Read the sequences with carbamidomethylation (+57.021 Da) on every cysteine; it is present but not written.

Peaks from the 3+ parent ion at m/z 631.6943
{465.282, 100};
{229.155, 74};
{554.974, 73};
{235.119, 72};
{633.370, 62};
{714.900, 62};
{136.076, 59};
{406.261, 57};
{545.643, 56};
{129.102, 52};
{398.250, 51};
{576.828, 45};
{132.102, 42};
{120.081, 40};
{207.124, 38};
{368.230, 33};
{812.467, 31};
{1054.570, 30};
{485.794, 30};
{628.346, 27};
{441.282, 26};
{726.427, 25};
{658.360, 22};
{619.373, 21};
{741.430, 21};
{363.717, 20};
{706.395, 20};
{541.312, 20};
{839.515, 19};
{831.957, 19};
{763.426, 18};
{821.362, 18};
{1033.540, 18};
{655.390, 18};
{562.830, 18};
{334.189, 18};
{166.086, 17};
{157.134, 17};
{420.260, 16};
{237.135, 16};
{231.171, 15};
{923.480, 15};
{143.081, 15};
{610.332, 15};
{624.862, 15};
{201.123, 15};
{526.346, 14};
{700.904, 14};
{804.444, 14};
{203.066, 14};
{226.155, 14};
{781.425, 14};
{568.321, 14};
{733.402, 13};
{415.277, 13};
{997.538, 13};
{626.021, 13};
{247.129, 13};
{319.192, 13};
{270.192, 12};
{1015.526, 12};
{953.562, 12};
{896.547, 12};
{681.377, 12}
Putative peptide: RIQKEALGGQALYPHVL - very strong
Precursor mass error: -1.1 ppm
Bond coverage: 15 of 16
Organism: Homo sapiens
Stretches of unproven order: R1-I2
What each peak is: y1 (132.102), immonium Y (136.076), internal PH-CO (207.124), y2 (231.171), internal PH (235.119), internal HV (237.135), b2 (270.192), b5-H2O++ (319.192), internal PHV (334.189), b6++ (363.717), y3 (368.230), b3 (398.250), b7++ (420.260), y4 (465.282), b4 (526.346), b10++ (541.312), b11-NH3++ (568.321), b11++ (576.828), b12-NH3++ (624.862), precursor-NH3+++ (626.021), y5 (628.346), b12++ (633.370), b5 (655.390), b13-NH3++ (706.395), b13++ (714.900), b6 (726.427), y6 (741.430), b14++ (763.426), y7 (812.467), b15++ (831.957), b7 (839.515), b9 (953.562), y9 (997.538), y10 (1054.570)

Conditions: Sample from Homo sapiens. Experimental condition: strain: HEK 293T; extract: chymotrypsin digest. Proteins were proteolysed with chymotrypsin. Tandem mass spectra were obtained on Q Exactive by means of HCD fragmentation.